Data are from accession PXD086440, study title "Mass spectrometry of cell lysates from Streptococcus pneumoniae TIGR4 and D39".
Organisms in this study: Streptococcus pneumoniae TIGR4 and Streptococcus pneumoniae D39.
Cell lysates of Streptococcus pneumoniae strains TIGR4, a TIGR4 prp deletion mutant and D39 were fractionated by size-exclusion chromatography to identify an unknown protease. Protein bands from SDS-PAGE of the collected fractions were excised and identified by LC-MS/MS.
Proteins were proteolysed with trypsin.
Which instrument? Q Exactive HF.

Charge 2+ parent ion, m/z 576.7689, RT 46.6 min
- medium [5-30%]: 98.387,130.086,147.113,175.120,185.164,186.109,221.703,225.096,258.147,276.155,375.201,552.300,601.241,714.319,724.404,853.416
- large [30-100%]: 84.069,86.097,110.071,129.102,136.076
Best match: HSFNDIYEK
Match confidence: near certain
Competing matches: -
Mods: none
Chemical formula: C52H73N13O17
Calculated monoisotopic mass: 1151.5247 Da
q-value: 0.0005
Source protein: site-specific DNA-methyltransferase (adenine-specific) (hsdM, A0A0H2ZNQ8)
Position in protein: 145-153
Species: Streptococcus pneumoniae
Neutral mass: 1151.523 Da
Matched peaks: imm H = 110.071 | y1-H2O = 129.102 | imm L/I = 86.097 | imm Y = 136.076 | y1 = 147.113 | b5 = 601.241 | b2 = 225.096 | y2-H2O = 258.147 | y1-NH3 = 130.086 | b6 = 714.319 | y4 = 552.300 | y2 = 276.155